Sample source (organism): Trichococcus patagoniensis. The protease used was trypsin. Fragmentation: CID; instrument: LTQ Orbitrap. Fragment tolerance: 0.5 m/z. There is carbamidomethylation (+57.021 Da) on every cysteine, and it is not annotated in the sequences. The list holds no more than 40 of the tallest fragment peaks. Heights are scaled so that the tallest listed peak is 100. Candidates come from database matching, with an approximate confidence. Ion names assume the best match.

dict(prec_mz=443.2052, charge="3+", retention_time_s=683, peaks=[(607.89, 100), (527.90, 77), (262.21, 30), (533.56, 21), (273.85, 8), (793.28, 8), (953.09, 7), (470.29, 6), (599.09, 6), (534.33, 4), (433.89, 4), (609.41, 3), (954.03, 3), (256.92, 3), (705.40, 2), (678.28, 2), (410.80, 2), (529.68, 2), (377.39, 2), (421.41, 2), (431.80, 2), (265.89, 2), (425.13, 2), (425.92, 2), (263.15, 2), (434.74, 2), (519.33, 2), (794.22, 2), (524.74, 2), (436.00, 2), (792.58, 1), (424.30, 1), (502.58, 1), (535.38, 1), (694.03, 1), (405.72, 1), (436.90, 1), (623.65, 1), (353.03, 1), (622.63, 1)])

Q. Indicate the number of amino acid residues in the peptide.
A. 11 residues in total.

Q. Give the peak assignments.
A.
- y2, 262.21
- y6, 705.40
- y8^2+, 470.29
- y9^2+, 527.90
- y10^2+, 607.89
- b2, 273.85
- b9^2+, 533.56

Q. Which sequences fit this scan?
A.
- ICDAYAEKDSR	0.99